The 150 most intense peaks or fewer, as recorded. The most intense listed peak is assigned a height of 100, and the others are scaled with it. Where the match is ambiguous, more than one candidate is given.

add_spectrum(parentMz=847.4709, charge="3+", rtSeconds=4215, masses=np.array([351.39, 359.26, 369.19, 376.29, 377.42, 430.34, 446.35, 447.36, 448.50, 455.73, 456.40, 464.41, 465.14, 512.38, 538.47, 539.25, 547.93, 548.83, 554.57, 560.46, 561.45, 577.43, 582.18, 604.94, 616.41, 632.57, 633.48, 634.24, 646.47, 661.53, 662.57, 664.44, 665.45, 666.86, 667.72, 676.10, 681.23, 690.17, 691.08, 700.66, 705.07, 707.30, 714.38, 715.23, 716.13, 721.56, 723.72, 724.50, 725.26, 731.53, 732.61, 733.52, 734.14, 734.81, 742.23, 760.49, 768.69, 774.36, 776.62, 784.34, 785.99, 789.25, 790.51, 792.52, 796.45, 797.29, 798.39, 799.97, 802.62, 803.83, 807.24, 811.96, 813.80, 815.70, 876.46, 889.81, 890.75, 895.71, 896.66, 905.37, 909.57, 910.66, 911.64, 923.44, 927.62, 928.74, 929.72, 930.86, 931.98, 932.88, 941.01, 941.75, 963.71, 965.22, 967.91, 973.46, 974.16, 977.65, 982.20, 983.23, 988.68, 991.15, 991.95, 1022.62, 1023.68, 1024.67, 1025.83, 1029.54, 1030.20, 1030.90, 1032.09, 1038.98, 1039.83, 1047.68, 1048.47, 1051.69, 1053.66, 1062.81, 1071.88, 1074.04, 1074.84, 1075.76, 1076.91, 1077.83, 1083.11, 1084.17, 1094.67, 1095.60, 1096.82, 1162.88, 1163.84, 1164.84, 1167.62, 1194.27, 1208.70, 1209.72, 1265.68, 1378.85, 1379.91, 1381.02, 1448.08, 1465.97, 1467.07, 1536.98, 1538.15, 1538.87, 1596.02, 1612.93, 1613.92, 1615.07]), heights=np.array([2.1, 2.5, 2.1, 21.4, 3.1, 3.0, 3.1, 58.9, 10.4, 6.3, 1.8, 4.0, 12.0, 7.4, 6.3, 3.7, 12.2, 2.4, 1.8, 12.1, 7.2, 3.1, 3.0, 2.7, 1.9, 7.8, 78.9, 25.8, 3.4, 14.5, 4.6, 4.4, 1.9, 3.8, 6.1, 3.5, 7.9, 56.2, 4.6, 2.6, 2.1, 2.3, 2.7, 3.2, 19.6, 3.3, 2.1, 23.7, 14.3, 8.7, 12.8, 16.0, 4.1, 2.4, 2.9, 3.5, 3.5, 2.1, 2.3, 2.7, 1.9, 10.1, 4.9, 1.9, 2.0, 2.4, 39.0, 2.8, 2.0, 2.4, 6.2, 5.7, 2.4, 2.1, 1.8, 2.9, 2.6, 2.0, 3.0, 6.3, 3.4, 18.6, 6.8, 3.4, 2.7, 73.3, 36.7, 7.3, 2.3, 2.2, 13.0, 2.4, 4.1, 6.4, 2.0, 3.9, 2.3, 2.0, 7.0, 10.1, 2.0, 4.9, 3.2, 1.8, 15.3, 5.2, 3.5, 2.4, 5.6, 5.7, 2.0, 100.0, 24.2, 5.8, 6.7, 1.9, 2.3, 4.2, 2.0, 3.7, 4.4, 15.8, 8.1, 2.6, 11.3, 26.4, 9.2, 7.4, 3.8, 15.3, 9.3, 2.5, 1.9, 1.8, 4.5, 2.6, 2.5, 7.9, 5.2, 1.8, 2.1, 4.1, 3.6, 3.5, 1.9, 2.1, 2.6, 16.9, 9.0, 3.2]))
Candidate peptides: {"(tmt)-YC(cam)TNAALANGLSFPVATLAK(tmt)": "99%"}
Modified residues: a TMT 6/10/11-plex tag on the N-terminus, carbamidomethylation on C2 and a TMT 6/10/11-plex tag on K20; Intensity explained: 57%; Bonds covered: 12 of 19; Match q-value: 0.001; From protein: Sugar phosphate transporter domain-containing protein (PECAL_2P13360, A0A8J2SJG9); Protein positions: 138-157; Neutral mass: 2539.391 Da
Fragment assignments: 376.29 (y1), 377.42 (y1 iso1), 447.36 (y2), 448.50 (y2 iso1), 465.14 (y7++), 547.93 (b8++), 560.46 (y3), 633.48 (b10++), 661.53 (y4), 662.57 (y4 iso1), 690.17 (b11++), 732.61 (y5), 733.52 (b12++), 798.39 (b13-H2O++), 910.66 (y7-H2O or b6), 928.74 (y7), 929.72 (y7 iso1), 1023.68 (b7), 1024.67 (b7 iso1), 1038.98 (b18-H2O++), 1075.76 (y8), 1076.91 (y8 iso1), 1083.11 (b19++), 1094.67 (b8), 1095.60 (b8 iso1), 1162.88 (y9), 1163.84 (y9 iso1), 1208.70 (b9), 1209.72 (b9 iso1), 1265.68 (b10), 1378.85 (b11), 1379.91 (b11 iso1), 1612.93 (b13), 1613.92 (b13 iso1)

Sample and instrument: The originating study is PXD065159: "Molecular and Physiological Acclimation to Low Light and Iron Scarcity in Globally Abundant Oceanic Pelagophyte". The sample was prepared from Pelagomonas calceolata. Recorded for this sample: strain: CCMP1756; material: cells; medium: Aquil synthetic seawater; mixed conditions: iron replete, deplete and resupply at high and low light, day and night, plus pooled reference; fraction: 10. Enzymatic digestion was performed using trypsin. These are CID spectra acquired on LTQ Orbitrap Velos. Fragment m/z values are accurate only to about 0.5.